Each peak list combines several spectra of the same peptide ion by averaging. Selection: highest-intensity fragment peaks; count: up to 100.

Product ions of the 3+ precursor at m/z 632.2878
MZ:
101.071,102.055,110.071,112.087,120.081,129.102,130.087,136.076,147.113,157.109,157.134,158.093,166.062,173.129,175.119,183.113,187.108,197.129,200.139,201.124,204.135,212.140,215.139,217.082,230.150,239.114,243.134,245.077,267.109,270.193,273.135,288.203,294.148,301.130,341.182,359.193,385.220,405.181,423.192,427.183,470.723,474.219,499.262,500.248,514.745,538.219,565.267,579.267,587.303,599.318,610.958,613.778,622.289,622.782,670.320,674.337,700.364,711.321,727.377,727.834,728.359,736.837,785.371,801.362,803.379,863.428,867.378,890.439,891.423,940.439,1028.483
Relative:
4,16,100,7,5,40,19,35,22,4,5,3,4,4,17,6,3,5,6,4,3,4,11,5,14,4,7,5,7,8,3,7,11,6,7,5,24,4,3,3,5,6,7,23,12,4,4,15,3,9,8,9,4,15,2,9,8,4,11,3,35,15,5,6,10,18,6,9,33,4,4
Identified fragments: 147.113 -> y1+ +K | 294.148 -> y2+ +M(ox) | 423.192 -> y3+ +E | 538.219 -> y4+ +D | 867.378 -> y7+ +ESI | 270.193 -> b2+ +RL | 385.220 -> b3+ +N(deam) | 500.248 -> b4+ +D | 599.318 -> b5+ +V | 728.359 -> b6+ +E | 891.423 -> b7+ +Y | 1028.483 -> b8+ +H | 514.745 -> b8++ | 579.267 -> b9++ +E | 622.782 -> b10++ +S | 736.837 -> b12++ +ID | 801.362 -> b13++ +E | 129.102 -> y1-H2O+ | 130.087 -> y1-NH3+ | 230.150 -> y2-CH4SO+ | 359.193 -> y3-CH4SO+ | 405.181 -> y3-H2O+ | 474.219 -> y4-CH4SO+ | 587.303 -> y5-CH4SO+ | 674.337 -> y6-CH4SO+ | 803.379 -> y7-CH4SO+ | 940.439 -> y8-CH4SO+ | 613.778 -> b10-H2O++ | 670.320 -> b11-H2O++ | 727.834 -> b12-H2O++ | 700.364 -> a6+ | 863.428 -> a7+ | 610.958 -> precursor-CH4SO+++ | 173.129 -> internal SI-CO | 183.113 -> internal SI-H2O | 201.124 -> internal SI | 217.082 -> internal ES | 239.114 -> internal HE-CO | 245.077 -> internal DE | 267.109 -> internal HE | 273.135 -> internal YH-CO | 301.130 -> internal YH | 102.055 -> imm. E | 110.071 -> imm. H | 112.087 -> imm. R-NH3 | 136.076 -> imm. Y
Best match: RLN(deam)DVEYHESIDEM(ox)K [99%]
PTMs: deamidation on N3 and oxidation on M14 | Calculated monoisotopic mass: 1893.8415 Da | Intensity explained: 81% | Bonds covered: 13 of 14 | Protein: Bacterioferritin (bfr, P0ABD3) | Position in protein: 39-53 | Taxon: Escherichia coli | Order taken from the database: R1-L2

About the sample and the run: The biological source of the sample is Escherichia coli. Which fragmentation method? HCD.